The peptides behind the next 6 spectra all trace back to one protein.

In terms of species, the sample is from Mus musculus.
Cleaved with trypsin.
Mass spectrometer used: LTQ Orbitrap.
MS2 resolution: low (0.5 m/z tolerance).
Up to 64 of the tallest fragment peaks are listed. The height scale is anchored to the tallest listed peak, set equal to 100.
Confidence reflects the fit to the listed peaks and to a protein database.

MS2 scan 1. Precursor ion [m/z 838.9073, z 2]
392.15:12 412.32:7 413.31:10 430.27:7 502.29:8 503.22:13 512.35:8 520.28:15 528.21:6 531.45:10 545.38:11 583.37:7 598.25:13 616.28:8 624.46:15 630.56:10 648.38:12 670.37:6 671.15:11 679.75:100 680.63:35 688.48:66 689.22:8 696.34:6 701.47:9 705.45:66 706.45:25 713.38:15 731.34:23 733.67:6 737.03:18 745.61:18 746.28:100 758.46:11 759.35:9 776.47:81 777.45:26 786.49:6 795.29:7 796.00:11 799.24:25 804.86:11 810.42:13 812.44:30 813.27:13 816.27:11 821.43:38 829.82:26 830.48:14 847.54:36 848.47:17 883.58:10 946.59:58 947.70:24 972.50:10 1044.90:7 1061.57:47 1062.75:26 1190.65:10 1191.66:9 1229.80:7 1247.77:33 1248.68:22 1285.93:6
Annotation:
mz,ion
392.15,y4
520.28,y5
648.38,y6
705.45,y7
776.47,y8
847.54,y9
946.59,y10
1061.57,y11
531.45,y11++
1190.65,y12
1247.77,y13
624.46,y13++
688.48,y14++
746.28,y15++
795.29,y16++
430.27,b4
616.28,b6
731.34,b7
972.50,b10
502.29,y5-H2O
758.46,y8-H2O
1229.80,y13-H2O
786.49,y16-H2O++
412.32,b4-H2O
413.31,b4-NH3
598.25,b6-H2O
713.38,b7-H2O
812.44,b8-H2O
829.82,precursor-H2O++
706.45,y7 isotope
777.45,y8 isotope
813.27,b8-H2O isotope
848.47,y9 isotope
947.70,y10 isotope
1062.75,y11 isotope
1248.68,y13 isotope
Matches: {"SVDQGEDVAAGKQSSAK": "99%"}

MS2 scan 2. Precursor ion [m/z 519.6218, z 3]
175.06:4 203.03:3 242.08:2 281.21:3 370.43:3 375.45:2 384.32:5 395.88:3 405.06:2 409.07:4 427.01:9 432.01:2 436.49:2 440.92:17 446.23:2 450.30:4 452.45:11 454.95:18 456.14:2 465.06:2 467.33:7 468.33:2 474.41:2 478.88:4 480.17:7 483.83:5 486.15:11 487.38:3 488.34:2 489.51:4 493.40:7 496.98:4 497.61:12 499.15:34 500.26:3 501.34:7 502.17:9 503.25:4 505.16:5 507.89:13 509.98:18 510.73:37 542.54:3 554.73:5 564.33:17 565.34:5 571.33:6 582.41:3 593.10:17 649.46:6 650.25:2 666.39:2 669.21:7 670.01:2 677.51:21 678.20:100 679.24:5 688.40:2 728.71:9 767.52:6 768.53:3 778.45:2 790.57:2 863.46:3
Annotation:
mz,ion
450.30,y4
564.33,y5
677.51,y6
790.57,y7
542.54,y9++
593.10,y10++
649.46,y11++
678.20,y12++
452.45,y12+++
728.71,y13++
486.15,y13+++
203.03,b2
474.41,b5
767.52,b7
384.32,b7++
440.92,b8++
497.61,b9++
565.34,y5 isotope
768.53,b7 isotope
Matches: {"TTGLTRHIINTSSR": "99%"}

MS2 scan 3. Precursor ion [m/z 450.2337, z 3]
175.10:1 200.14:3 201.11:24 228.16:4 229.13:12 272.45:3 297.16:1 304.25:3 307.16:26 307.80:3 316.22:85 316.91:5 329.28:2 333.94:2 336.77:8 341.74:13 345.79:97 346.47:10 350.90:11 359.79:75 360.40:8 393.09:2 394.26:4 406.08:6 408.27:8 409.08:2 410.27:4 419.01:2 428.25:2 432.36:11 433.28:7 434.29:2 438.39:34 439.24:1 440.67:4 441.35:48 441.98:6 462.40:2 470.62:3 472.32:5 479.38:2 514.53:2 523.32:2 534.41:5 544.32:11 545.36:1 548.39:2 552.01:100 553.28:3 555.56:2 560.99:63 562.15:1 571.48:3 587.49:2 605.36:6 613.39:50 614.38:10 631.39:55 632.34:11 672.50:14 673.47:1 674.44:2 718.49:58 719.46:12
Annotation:
mz,ion
304.25,y2
534.41,y4
631.39,y5
316.22,y5++
479.38,y8++
560.99,y9++
229.13,b2
605.36,b5
718.49,b6
359.79,b6++
408.27,b7++
350.90,b6-H2O++
201.11,a2
632.34,y5 isotope
719.46,b6 isotope
Matches: {"DLYRGLPTEER": "99%"}

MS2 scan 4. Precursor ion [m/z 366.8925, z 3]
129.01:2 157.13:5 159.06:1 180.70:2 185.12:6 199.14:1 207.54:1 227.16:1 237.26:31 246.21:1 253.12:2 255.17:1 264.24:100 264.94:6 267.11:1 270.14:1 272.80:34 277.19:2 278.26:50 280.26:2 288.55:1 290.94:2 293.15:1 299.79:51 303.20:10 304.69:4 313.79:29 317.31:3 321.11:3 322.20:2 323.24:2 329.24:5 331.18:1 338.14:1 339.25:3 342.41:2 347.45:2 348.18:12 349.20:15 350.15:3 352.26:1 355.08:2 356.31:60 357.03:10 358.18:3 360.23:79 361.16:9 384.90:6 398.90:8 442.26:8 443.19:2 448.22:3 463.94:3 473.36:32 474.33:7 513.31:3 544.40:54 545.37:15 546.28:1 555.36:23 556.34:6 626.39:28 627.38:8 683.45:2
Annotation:
mz,ion
303.20,y3
360.23,y4
180.70,y4++
473.36,y5
237.26,y5++
544.40,y6
272.80,y6++
463.94,y9++
348.18,y10+++
442.26,b4
555.36,b5
278.26,b5++
626.39,b6
313.79,b6++
398.90,b8++
361.16,y4 isotope
443.19,b4 isotope
474.33,y5 isotope
545.37,y6 isotope
556.34,b5 isotope
627.38,b6 isotope
Matches: {"GDRLIAIGGVK": "99%"}

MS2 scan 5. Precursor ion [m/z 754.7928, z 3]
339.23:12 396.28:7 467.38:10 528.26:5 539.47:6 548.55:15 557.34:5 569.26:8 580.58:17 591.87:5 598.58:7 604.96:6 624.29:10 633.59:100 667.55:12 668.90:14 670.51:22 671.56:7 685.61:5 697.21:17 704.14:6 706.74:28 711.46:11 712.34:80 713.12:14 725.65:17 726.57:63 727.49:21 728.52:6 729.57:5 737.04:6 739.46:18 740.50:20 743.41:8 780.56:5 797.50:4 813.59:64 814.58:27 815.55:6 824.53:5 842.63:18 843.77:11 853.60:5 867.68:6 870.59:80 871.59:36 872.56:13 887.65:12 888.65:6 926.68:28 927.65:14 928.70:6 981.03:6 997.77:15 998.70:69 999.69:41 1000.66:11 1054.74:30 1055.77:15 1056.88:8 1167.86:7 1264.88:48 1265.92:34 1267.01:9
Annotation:
mz,ion
726.57,y6
813.59,y7
926.68,y8
997.77,y9
1054.74,y10
1167.86,y11
1264.88,y12
697.21,y13++
557.34,b5
670.51,b6
870.59,b8
998.70,b9
548.55,b10++
604.96,b11++
633.59,b12++
668.90,b13++
725.65,b14++
739.46,b7-H2O
740.50,b7-NH3
842.63,a8
671.56,b6 isotope
727.49,y6 isotope
814.58,y7 isotope
871.59,b8 isotope
927.65,y8 isotope
999.69,b9 isotope
1055.77,y10 isotope
1265.92,y12 isotope
Matches: {"RTPTTLSIKPLGAISPVLNRK": "99%"}

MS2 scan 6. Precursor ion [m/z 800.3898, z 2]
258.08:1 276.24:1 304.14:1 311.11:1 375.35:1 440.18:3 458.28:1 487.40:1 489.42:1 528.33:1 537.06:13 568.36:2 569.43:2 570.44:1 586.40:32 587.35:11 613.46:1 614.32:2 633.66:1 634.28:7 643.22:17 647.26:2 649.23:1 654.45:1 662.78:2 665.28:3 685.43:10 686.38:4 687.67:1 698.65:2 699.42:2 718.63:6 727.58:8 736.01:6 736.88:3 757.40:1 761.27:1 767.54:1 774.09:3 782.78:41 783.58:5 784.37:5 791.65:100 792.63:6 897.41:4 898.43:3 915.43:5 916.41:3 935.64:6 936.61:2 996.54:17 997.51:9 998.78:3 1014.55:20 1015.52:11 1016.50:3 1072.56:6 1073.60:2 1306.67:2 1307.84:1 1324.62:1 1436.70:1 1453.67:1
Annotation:
mz,ion
276.24,y2
586.40,y5
685.43,y6
935.64,y8
1072.56,y9
537.06,y9++
643.22,y11++
736.01,y13++
665.28,b6
915.43,b8
1014.55,b9
568.36,y5-H2O
647.26,b6-H2O
897.41,b8-H2O
996.54,b9-H2O
1306.67,b12-H2O
791.65,precursor-H2O++
587.35,y5 isotope
686.38,y6 isotope
916.41,b8 isotope
936.61,y8 isotope
997.51,b9-H2O isotope
1015.52,b9 isotope
1073.60,y9 isotope
1307.84,b12-H2O isotope
Matches: {"EGEPDHHIVPNVEK": "99%"}

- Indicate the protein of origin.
  PDZ domain-containing protein 8 (Pdzd8, B9EJ80).

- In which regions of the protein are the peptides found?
  GDRLIAIGGVK (412-422), RTPTTLSIKPLGAISPVLNRK (518-538), SVDQGEDVAAGKQSSAK (631-647), EGEPDHHIVPNVEK (791-804), TTGLTRHIINTSSR (924-937), DLYRGLPTEER (1015-1025).

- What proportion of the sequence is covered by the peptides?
  Covered residues: 88/1147 (8%).